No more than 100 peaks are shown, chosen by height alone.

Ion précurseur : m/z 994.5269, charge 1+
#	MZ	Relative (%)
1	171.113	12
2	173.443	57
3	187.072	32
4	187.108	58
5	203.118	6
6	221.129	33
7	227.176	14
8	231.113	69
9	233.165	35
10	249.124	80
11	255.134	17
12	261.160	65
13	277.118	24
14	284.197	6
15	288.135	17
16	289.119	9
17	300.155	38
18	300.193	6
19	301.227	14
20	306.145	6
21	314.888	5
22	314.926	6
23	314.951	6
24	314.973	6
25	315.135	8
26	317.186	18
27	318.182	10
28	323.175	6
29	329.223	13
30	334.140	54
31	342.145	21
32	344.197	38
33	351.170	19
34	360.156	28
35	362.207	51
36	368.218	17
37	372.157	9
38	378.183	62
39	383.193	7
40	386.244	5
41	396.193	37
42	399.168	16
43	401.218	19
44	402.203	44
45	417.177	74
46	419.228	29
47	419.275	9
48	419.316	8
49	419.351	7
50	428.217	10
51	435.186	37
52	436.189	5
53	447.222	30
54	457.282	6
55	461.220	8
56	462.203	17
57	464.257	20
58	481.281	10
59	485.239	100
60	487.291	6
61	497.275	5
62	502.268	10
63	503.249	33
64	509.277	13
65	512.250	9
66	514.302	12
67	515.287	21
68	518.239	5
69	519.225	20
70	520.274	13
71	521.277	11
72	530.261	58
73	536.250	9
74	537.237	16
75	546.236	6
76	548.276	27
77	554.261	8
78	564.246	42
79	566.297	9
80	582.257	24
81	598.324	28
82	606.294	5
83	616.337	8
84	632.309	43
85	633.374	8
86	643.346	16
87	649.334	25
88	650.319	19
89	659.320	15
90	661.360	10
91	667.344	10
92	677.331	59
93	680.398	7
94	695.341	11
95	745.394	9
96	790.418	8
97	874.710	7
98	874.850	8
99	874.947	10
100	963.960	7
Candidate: GEFTFLLPA
ID confidence: very strong, 99%
Other contenders: none in contention
Explained intensity: 20%
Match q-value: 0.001
Taxon: Homo sapiens
Precursor neutral mass: 993.520 Da
Annotated peaks: 187.072 b2, 187.108 y2, 300.193 y3, 306.145 a3, 334.140 b3, 417.177 b4-H2O, 435.186 b4, 436.189 b4 M+1, 554.261 a5, 564.246 b5-H2O, 582.257 b5, 667.344 a6, 677.331 b6-H2O, 695.341 b6, 790.418 b7-H2O

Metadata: The origin of the sample is Homo sapiens. Data were acquired on peptides that had not been treated with a protease. The experiment used Orbitrap Fusion as its mass spectrometer.